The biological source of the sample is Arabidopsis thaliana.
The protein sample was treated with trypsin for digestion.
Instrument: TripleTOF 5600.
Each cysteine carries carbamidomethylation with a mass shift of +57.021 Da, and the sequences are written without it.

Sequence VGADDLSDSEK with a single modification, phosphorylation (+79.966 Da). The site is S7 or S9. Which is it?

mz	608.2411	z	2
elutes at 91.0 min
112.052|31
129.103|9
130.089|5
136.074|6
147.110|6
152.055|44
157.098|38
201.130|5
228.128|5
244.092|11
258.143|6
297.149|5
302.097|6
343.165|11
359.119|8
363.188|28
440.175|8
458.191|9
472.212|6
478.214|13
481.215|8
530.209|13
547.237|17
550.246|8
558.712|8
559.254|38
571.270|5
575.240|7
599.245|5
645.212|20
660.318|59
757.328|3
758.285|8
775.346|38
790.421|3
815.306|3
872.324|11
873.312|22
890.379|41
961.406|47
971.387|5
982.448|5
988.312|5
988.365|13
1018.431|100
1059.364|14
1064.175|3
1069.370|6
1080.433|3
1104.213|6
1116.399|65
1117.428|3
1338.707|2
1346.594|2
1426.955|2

The evidence from y3 at 363.188 and y4 at 478.214 fits S7 and not S9. VGADDLS(+79.97)DSEK, with S7 as the site.

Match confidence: 0.99
Peak labels:
129.103  a2
147.110  y1
157.098  b2
244.092  int. GAD
258.143  y2-18
302.097  int. ADD
343.165  b4
359.119  int. GADD
363.188  y3
440.175  b5-18
458.191  b5
478.214  y4
481.215  y9-98^2
547.237  y5-98
558.712  y10^2
559.254  parent-98^2
571.270  b6
599.245  parent-18^2
645.212  y5
660.318  y6-98
758.285  y6
775.346  y7-98
873.312  y7
890.379  y8-98
961.406  y9-98
971.387  b10-98
988.365  y8
1018.431  y10-98
1069.370  b10
1116.399  y10